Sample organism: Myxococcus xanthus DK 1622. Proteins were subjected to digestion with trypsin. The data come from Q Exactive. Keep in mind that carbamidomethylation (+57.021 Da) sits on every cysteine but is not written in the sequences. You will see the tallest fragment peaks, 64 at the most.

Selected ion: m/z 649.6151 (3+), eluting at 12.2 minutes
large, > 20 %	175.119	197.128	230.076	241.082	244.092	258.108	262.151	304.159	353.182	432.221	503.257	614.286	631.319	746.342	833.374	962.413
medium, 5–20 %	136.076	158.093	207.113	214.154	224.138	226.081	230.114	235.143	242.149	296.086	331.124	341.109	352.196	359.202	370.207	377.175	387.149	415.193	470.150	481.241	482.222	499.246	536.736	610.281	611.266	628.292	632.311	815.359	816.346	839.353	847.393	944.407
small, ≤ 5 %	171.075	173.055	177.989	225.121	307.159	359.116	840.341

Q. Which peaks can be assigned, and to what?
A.
* 175.119 = y1
* 304.159 = y2
* 432.221 = y3
* 503.257 = y4
* 631.319 = y5
* 746.342 = y6
* 833.374 = y7
* 962.413 = y8
* 242.149 = b2
* 370.207 = b3
* 499.246 = b4
* 628.292 = b5
* 158.093 = y1-NH3
* 415.193 = y3-NH3
* 614.286 = y5-NH3
* 307.159 = y5-H2O^2
* 815.359 = y7-H2O
* 816.346 = y7-NH3
* 944.407 = y8-H2O
* 536.736 = y9-H2O^2
* 224.138 = b2-H2O
* 225.121 = b2-NH3
* 352.196 = b3-H2O
* 353.182 = b3-NH3
* 481.241 = b4-H2O
* 482.222 = b4-NH3
* 610.281 = b5-H2O
* 611.266 = b5-NH3
* 839.353 = b8-H2O
* 840.341 = b8-NH3
* 214.154 = a2
* 173.055 = internal-GD
* 230.076 = internal-GGD
* 230.114 = internal-QE-CO
* 244.092 = internal-DQ
* 258.108 = internal-QE
* 331.124 = internal-SDQ
* 387.149 = internal-QEE

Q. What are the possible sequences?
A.
- QLQEEGGDQESDQAQER, 0.99

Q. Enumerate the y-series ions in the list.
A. y1, y2, y3, y4, y5, y6, y7 and y8.